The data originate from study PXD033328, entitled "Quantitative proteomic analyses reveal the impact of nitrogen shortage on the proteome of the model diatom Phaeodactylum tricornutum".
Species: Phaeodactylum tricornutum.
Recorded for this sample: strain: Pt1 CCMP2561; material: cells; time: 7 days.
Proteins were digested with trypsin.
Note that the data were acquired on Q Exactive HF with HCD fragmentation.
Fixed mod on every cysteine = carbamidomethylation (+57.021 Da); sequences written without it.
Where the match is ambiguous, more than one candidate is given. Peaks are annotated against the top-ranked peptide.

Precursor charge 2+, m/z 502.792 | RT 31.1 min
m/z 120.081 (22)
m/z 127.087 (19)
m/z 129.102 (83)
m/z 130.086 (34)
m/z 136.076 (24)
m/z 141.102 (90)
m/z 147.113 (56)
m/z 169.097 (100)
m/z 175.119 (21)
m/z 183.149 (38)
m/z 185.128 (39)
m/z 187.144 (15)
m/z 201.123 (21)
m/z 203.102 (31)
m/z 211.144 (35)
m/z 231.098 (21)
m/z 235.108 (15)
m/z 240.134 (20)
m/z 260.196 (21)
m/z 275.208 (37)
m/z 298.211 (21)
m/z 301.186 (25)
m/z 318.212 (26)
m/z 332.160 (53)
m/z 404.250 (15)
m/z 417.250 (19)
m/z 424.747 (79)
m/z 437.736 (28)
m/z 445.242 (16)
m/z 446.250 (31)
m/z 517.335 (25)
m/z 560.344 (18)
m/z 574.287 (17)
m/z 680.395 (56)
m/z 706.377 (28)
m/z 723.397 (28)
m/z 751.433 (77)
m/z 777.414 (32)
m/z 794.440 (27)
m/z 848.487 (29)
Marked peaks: 147.113 y1 +K, 275.208 y2 +K, 404.250 y3 +E, 517.335 y4 +I, 680.395 y5 +Y, 751.433 y6 +A, 848.487 y7 +P, 424.747 y7++, 130.086 y1-NH3, 129.102 a1, 332.160 int(PAY), 445.242 int(PAYI), 574.287 int(PAYIE), 136.076 immonium Y
Potential peptides:
1. (carb)-LPAYIEKK: 0.85
PTMs: carbamylation on the N-terminus
Molecular formula: C47H77N11O13
Calculated mass: 1003.5702 Da
Bonds covered: 7 of 7
Precursor neutral mass: 1003.569 Da
Residues whose order the peaks leave open: none